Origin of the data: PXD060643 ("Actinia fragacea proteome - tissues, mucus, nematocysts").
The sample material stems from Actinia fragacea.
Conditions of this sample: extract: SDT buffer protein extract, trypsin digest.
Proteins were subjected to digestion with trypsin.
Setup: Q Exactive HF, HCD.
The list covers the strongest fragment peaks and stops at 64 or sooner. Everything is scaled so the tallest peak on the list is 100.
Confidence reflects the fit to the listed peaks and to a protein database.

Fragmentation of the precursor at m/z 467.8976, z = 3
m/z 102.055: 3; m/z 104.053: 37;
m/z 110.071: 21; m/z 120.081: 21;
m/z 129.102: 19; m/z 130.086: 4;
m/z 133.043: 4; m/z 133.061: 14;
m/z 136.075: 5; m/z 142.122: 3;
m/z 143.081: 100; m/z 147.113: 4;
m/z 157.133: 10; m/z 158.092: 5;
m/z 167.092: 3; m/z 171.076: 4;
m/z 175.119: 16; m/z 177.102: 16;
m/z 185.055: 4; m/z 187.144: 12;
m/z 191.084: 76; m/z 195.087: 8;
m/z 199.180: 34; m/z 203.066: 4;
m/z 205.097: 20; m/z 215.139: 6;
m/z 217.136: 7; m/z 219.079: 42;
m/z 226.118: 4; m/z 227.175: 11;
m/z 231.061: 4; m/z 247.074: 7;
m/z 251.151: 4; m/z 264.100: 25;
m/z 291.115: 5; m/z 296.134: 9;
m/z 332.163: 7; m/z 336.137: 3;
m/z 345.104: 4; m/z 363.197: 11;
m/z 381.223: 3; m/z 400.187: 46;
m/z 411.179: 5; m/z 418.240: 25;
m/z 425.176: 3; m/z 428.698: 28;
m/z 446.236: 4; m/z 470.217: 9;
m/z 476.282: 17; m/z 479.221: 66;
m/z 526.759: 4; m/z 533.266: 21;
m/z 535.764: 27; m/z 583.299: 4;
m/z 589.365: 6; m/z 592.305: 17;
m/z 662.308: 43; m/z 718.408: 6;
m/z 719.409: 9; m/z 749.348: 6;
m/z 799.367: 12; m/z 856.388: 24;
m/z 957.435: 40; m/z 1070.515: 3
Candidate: SMLITGHEDGSVR
Confidence in the match: 0.99
Competing matches: none
Mods: none; Calculated monoisotopic mass: 1400.6718 Da; Precursor mass error: -0.6 ppm; Cleavages seen: 9 of 12; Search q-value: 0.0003; Measured neutral mass: 1400.671 Da; Residues the ladder does not order: S1-M2, G10-V12
Marked peaks:
m/z 102.055: 3 "Imm-E"; m/z 104.053: 37 "Imm-M";
m/z 110.071: 21 "Imm-H"; m/z 120.081: 21 "unknown";
m/z 129.102: 19 "unknown"; m/z 130.086: 4 "unknown";
m/z 133.043: 4 "unknown"; m/z 133.061: 14 "unknown";
m/z 136.075: 5 "unknown"; m/z 142.122: 3 "unknown";
m/z 143.081: 100 "unknown"; m/z 147.113: 4 "unknown";
m/z 157.133: 10 "unknown"; m/z 158.092: 5 "y1-NH3+";
m/z 167.092: 3 "int GH-CO"; m/z 171.076: 4 "unknown";
m/z 175.119: 16 "y1+"; m/z 177.102: 16 "unknown";
m/z 185.055: 4 "unknown"; m/z 187.144: 12 "int IT-CO";
m/z 191.084: 76 "a2+"; m/z 195.087: 8 "int GH";
m/z 199.180: 34 "int LI-CO"; m/z 203.066: 4 "unknown";
m/z 205.097: 20 "unknown"; m/z 215.139: 6 "int IT";
m/z 217.136: 7 "unknown"; m/z 219.079: 42 "b2+";
m/z 226.118: 4 "unknown"; m/z 227.175: 11 "int LI";
m/z 231.061: 4 "unknown"; m/z 247.074: 7 "unknown";
m/z 251.151: 4 "unknown"; m/z 264.100: 25 "unknown";
m/z 291.115: 5 "unknown"; m/z 296.134: 9 "int TGH";
m/z 332.163: 7 "b3+"; m/z 336.137: 3 "unknown";
m/z 345.104: 4 "unknown"; m/z 363.197: 11 "unknown";
m/z 381.223: 3 "unknown"; m/z 400.187: 46 "y7++";
m/z 411.179: 5 "unknown"; m/z 418.240: 25 "y4+";
m/z 425.176: 3 "int TGHE"; m/z 428.698: 28 "y8++";
m/z 446.236: 4 "unknown"; m/z 470.217: 9 "y9-H2O++";
m/z 476.282: 17 "unknown"; m/z 479.221: 66 "y9++";
m/z 526.759: 4 "y10-H2O++"; m/z 533.266: 21 "y5+";
m/z 535.764: 27 "y10++"; m/z 583.299: 4 "y11-H2O++";
m/z 589.365: 6 "unknown"; m/z 592.305: 17 "y11++";
m/z 662.308: 43 "y6+"; m/z 718.408: 6 "unknown";
m/z 719.409: 9 "unknown"; m/z 749.348: 6 "unknown";
m/z 799.367: 12 "y7+"; m/z 856.388: 24 "y8+";
m/z 957.435: 40 "y9+"; m/z 1070.515: 3 "y10+"